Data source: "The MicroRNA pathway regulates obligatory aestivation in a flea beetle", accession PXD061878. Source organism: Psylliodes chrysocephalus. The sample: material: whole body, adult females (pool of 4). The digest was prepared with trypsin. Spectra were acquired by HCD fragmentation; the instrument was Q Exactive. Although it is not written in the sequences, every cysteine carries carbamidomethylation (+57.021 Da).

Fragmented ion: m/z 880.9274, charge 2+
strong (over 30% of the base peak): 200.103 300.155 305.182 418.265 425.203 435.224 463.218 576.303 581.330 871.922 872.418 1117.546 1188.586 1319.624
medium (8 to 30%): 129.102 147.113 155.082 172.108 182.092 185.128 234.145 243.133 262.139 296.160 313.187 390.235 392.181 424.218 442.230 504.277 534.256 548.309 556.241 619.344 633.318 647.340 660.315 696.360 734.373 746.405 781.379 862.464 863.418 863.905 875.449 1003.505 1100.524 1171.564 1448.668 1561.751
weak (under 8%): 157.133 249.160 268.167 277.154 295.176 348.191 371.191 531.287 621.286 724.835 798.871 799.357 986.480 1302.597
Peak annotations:
| m/z | ion |
|---|---|
| 147.113 | y1 +K |
| 262.139 | y2 +D |
| 390.235 | y3 +K |
| 504.277 | y4 +N |
| 633.318 | y5 +E |
| 746.405 | y6 +L |
| 875.449 | y7 +E |
| 1003.505 | y8 +Q |
| 1117.546 | y9 +N |
| 1188.586 | y10 +A |
| 1319.624 | y11 +M |
| 660.315 | y11 2+ |
| 1448.668 | y12 +E |
| 724.835 | y12 2+ |
| 1561.751 | y13 +L |
| 781.379 | y13 2+ |
| 200.103 | b2 +QA |
| 313.187 | b3 +L |
| 442.230 | b4 +E |
| 129.102 | y1-H2O |
| 986.480 | y8-NH3 |
| 1100.524 | y9-NH3 |
| 1171.564 | y10-NH3 |
| 1302.597 | y11-NH3 |
| 182.092 | b2-H2O |
| 295.176 | b3-H2O |
| 296.160 | b3-NH3 |
| 424.218 | b4-H2O |
| 425.203 | b4-NH3 |
| 556.241 | b5-NH3 |
| 798.871 | b14-H2O 2+ |
| 799.357 | b14-NH3 2+ |
| 172.108 | a2 |
| 871.922 | parent-H2O 2+ |
| 872.418 | parent-NH3 2+ |
| 157.133 | internal-AL-CO |
| 185.128 | internal-AL |
| 243.133 | internal-LE |
| 371.191 | internal-QEL |
Rank 1: QALEMANQELENKDK (very high)
PTMs: none
Elemental formula: C72H121N21O28S
Monoisotopic mass: 1759.8411 Da
Precursor mass error: -0.5 ppm
Bonds covered: 13 of 14
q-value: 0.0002
Protein's organism: Psylliodes chrysocephalus
Order taken from the database: Q1-A2